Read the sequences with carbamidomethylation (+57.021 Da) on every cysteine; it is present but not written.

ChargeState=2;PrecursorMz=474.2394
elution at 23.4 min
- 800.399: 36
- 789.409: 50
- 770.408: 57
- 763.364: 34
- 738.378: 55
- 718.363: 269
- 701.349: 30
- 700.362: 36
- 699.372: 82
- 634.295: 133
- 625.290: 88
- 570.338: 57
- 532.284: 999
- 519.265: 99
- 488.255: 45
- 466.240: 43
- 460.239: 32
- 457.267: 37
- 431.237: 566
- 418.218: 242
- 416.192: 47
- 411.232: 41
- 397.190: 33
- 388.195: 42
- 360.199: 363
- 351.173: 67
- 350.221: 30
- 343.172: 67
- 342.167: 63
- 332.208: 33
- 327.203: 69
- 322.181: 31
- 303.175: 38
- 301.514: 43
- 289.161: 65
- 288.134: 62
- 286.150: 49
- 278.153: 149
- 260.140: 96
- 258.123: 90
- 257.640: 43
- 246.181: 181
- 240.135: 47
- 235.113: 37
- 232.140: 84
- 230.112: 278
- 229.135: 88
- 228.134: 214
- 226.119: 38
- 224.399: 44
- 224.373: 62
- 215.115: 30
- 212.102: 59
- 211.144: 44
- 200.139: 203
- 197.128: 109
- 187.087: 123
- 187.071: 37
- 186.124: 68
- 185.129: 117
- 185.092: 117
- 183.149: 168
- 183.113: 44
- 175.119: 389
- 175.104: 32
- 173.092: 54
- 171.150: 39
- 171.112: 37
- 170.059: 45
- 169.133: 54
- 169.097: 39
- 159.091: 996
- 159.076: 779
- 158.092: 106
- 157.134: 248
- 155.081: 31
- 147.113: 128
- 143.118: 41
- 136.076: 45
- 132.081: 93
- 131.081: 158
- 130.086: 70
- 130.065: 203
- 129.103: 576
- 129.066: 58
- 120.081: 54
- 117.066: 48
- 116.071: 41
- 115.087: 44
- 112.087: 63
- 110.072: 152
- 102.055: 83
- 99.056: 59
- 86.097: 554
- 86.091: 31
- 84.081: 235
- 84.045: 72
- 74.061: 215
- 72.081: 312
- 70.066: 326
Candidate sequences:
- TGAWTAGAGR	0.99
Modified residues: none | Chemical formula: C40H62N14O13 | Calculated mass: 946.4621 Da | Precursor mass error: +2.3 ppm | Residues whose order the peaks leave open: T1-G2
Peaks accounted for: 175.119 is y1 | 232.140 is y2 | 303.175 is y3 | 360.199 is y4 | 431.237 is y5 | 532.284 is y6 | 718.363 is y7 | 789.409 is y8 | 159.076 is b2 | 230.112 is b3 | 416.192 is b4 | 158.092 is y1-NH3 | 215.115 is y2-NH3 | 286.150 is y3-NH3 | 343.172 is y4-NH3 | 257.640 is y6-H2O^2 | 700.362 is y7-H2O | 351.173 is y7-NH3^2 | 212.102 is b3-H2O | 74.061 is a1 | 131.081 is a2 | 388.195 is a4 | 129.066 is internal-GA | 155.081 is internal-TA-H2O | 173.092 is internal-TA | 258.123 is internal-AW | 260.140 is internal-WT-CO | 288.134 is internal-WT | 112.087 is imm R-NH3 | 159.091 is imm W

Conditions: The sample comes from Streptomyces peucetius subsp. caesius. Enzymatic digestion was performed using trypsin. Instrument: Q Exactive HF, HCD.